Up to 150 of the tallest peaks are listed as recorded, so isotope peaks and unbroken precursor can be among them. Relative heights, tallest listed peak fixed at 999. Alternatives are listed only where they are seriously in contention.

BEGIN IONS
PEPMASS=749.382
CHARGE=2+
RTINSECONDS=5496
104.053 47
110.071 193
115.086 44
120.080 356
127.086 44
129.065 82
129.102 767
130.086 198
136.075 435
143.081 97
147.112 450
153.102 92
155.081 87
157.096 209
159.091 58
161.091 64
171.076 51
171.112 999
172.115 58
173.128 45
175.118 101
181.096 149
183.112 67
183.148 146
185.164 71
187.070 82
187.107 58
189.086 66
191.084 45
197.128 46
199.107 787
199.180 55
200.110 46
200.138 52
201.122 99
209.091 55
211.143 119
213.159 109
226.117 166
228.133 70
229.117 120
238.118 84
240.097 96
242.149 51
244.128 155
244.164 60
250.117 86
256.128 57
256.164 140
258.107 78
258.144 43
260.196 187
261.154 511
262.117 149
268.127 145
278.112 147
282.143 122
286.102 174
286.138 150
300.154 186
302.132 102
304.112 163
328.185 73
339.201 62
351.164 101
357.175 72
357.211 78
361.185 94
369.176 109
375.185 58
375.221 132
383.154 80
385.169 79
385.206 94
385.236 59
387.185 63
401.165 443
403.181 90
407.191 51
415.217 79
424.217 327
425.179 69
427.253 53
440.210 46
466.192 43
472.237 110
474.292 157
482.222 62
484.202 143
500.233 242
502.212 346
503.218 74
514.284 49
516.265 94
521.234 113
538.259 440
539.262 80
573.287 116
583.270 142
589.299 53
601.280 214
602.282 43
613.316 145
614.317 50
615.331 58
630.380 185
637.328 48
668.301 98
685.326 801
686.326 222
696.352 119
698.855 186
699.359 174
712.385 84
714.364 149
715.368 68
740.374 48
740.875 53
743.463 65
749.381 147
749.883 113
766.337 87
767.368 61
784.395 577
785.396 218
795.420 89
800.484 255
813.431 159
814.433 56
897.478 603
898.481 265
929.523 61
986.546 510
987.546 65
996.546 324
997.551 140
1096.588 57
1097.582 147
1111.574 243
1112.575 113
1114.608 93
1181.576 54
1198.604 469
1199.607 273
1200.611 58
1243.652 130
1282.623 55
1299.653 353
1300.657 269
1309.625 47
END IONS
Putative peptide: TPTSDVLVFNYNK
How sure: 99%
Competing matches: none found
Molecular formula: C68H104N16O22
Calculated monoisotopic mass: 1496.7511 Da
Backbone bonds with an ion: 12 of 12
Measured neutral mass: 1496.749 Da
Peak identities: 147.112: y1 | 261.154: y2 | 424.217: y3 | 538.259: y4 | 685.326: y5 | 784.395: y6 | 897.478: y7 | 996.546: y8 | 1111.574: y9 | 1198.604: y10 | 1299.653: y11 | 698.855: y12^2 | 199.107: b2 | 300.154: b3 | 387.185: b4 | 502.212: b5 | 601.280: b6 | 714.364: b7 | 813.431: b8 | 129.102: y1-H2O | 130.086: y1-NH3 | 244.128: y2-NH3 | 407.191: y3-NH3 | 521.234: y4-NH3 | 668.301: y5-NH3 | 767.368: y6-NH3 | 1181.576: y10-NH3 | 1282.623: y11-NH3 | 181.096: b2-H2O | 282.143: b3-H2O | 369.176: b4-H2O | 484.202: b5-H2O | 583.270: b6-H2O | 696.352: b7-H2O | 795.420: b8-H2O | 171.112: a2 | 573.287: a6 | 740.374: p-H2O^2 | 749.381: p^2 | 161.091: internal TS-CO | 171.076: internal TS-H2O | 185.164: internal VL-CO | 189.086: internal TS | 213.159: internal VL | 250.117: internal NY-CO | 262.117: internal FN | 268.127: internal PTS-H2O | 278.112: internal NY | 286.102: internal TSD-H2O | 286.138: internal PTS | 302.132: internal SDV | 304.112: internal TSD | 328.185: internal DVL | 361.185: internal VFN | 401.165: internal PTSD | 403.181: internal TSDV | 415.217: internal SDVL | 425.179: internal FNY | 427.253: internal DVLV | 500.233: internal PTSDV | 613.316: internal PTSDVL | 120.080: F immonium | 136.075: Y immonium | 172.115: a2 M+1 | 200.110: b2 M+1 | 503.218: b5 M+1 | 539.262: y4 M+1 | 602.282: b6 M+1 | 614.317: internal PTSDVL M+1 | 686.326: y5 M+1 | 699.359: y12^2 M+1 | 715.368: b7 M+1 | 740.875: p-H2O^2 M+1 | 749.883: p^2 M+1 | 785.396: y6 M+1 | 814.433: b8 M+1 | 898.481: y7 M+1 | 997.551: y8 M+1 | 1112.575: y9 M+1 | 1199.607: y10 M+1 | 1200.611: y10 M+2 | 1300.657: y11 M+1

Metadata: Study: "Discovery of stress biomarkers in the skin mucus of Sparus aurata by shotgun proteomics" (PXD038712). The specimen is from Sparus aurata. Sample conditions: material: skin mucus; treatment: hypoxia. Cleaved with trypsin. Instrument | Q Exactive.